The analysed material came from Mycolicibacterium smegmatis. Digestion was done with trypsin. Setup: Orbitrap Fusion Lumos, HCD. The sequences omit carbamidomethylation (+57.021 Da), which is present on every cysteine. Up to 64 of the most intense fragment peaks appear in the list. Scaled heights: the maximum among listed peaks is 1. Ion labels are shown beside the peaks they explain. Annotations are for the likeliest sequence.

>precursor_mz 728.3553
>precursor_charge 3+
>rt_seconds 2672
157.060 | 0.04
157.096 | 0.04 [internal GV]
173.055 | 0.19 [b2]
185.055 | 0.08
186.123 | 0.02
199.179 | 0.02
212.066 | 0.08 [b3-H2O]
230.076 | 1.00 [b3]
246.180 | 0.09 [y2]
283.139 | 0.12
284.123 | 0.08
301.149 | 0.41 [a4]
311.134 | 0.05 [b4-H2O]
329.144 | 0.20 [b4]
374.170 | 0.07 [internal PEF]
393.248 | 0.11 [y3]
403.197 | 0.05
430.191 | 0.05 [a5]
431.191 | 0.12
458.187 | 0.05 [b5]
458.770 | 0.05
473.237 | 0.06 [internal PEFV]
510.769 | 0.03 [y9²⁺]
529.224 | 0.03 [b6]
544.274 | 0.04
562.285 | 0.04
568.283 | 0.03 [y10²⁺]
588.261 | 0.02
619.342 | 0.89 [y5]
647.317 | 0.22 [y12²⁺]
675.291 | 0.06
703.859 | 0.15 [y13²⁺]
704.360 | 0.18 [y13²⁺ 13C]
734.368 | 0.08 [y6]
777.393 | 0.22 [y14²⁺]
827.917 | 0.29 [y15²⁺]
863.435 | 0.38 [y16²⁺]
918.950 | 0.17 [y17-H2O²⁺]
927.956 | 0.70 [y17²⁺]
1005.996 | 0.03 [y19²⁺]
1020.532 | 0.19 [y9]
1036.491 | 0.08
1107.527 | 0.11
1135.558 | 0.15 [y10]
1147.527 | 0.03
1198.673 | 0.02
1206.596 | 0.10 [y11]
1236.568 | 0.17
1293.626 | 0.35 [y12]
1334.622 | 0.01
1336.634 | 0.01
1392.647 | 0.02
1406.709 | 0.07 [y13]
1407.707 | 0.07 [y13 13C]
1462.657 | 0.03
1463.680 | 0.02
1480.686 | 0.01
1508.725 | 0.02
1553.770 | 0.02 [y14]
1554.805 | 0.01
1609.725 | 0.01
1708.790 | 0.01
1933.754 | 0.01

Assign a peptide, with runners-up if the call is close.
DGGVEATFISADGTKDPEFVK [99%]

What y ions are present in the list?
y2, y3, y5, y6, y9, y10, y11, y12, y13, y14, y15, y16, y17 and y19.

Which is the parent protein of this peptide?
Extracellular ligand-binding receptor (MSMEI_3164, I7G1I1), residues 286 to 306; number of other genes with the same peptide: 1.

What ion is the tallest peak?
At m/z 230.076 the ion is b3, which denotes the first 3 residues (DGG), charge 1+.

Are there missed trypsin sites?
After K15; 1 in total.